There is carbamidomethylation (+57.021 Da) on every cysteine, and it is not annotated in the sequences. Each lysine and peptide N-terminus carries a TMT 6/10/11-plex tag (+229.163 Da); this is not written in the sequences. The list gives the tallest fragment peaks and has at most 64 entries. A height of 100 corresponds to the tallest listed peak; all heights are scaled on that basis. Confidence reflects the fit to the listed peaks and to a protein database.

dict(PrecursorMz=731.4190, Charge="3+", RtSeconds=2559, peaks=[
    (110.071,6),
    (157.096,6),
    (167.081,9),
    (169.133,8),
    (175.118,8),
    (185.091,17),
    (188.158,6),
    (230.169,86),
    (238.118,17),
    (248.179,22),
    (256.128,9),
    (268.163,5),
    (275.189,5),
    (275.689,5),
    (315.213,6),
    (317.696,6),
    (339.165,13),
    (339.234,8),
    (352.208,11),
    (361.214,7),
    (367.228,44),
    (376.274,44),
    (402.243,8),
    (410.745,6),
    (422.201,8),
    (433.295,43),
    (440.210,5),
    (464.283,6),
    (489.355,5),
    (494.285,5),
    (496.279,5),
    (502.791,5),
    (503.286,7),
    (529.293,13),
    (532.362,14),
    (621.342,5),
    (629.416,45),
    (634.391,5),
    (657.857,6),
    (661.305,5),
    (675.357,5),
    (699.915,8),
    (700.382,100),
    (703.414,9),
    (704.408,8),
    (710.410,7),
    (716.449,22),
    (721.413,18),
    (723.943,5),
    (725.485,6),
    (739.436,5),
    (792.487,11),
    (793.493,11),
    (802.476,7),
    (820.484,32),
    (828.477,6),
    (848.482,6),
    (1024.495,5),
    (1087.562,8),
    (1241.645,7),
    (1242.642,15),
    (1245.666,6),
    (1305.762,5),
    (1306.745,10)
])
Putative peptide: HPLGSVPSATTAQSPVGK
Assignment confidence: secure, 99%
Other contenders: none close
Precursor mass error: -0.7 ppm; Explained intensity: 55%; Bonds covered: 11 of 17; Protein's organism: Mus musculus; Neutral mass: 2191.235 Da; Order taken from the database: L3-G4, P7-S8, A9-Q13
Ions assigned:
mz,ion
376.274,y1
433.295,y2
532.362,y3
629.416,y4
315.213,y4++
716.449,y5
367.228,b1
464.283,b2
634.391,b4
317.696,b4++
721.413,b5
361.214,b5++
820.484,b6
410.745,b6++
502.791,b8++
703.414,b5-H2O
352.208,b5-H2O++
802.476,b6-H2O
339.234,a1
792.487,a6
238.118,PSA-H2O internal
256.128,PSA internal
268.163,PLG internal
110.071,imm(H)
230.169,whole tag

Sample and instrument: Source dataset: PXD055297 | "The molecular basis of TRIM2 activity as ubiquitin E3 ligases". Species in the dataset: Homo sapiens and Mus musculus. Sample details: method: TMT isobaric labelling, high pH reversed-phase fractionation, nanoLC-MS/MS DDA; fraction: fraction 3. Protein cleavage by trypsin. Tandem mass spectra were obtained by HCD.